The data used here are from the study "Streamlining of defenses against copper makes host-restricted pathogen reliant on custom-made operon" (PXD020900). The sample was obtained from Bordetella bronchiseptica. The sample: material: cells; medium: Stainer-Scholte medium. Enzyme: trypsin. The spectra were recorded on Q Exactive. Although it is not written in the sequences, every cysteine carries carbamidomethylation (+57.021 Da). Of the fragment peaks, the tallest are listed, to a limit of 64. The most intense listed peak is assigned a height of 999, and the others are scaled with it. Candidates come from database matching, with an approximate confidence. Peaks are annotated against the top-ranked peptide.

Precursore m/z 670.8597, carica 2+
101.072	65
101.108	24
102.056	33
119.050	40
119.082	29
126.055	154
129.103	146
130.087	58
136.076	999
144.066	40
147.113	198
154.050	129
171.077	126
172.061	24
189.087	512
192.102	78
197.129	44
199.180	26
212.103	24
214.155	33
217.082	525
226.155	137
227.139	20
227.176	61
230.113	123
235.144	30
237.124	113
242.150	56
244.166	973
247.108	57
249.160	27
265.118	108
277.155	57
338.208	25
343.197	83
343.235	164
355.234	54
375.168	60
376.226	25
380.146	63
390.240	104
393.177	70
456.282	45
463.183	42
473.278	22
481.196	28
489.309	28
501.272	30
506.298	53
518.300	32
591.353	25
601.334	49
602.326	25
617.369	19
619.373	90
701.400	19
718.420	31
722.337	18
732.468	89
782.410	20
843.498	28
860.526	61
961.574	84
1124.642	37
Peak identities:
147.113	y1 +K
244.166	y2 +P
343.235	y3 +V
506.298	y4 +Y
732.468	y6 +LL
860.526	y7 +Q
961.574	y8 +T
1124.642	y9 +Y
217.082	b2 +SE
380.146	b3 +Y
481.196	b4 +T
722.337	b6 +QL
129.103	y1-H2O
130.087	y1-NH3
226.155	y2-H2O
227.139	y2-NH3
843.498	y7-NH3
463.183	b4-H2O
189.087	a2
197.129	VP internal
199.180	LL-CO internal
212.103	TQ-H2O internal
214.155	QL-CO internal
227.176	LL internal
230.113	TQ internal
237.124	YT-CO internal
242.150	QL internal
247.108	YT-H2O internal
249.160	LY-CO internal
265.118	YT internal
277.155	LY internal
343.197	TQL internal
355.234	QLL internal
375.168	YTQ-H2O internal
376.226	LYV internal
390.240	LLY internal
393.177	YTQ internal
456.282	TQLL internal
473.278	LYVP internal
489.309	LLYV internal
518.300	QLLY internal
101.072	imm Q
101.108	imm K
102.056	imm E
136.076	imm Y
Assignment: SEYTQLLYVPK
P(correct): 99%
Could also be: nothing close
Mods: none; Calculated mass: 1339.7024 Da; Mass error: +1.8 ppm; Share of listed intensity explained: 85%; Bonds covered: 9 of 10; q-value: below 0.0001; From protein: Chaperone protein HtpG (htpG, Q7WQ31)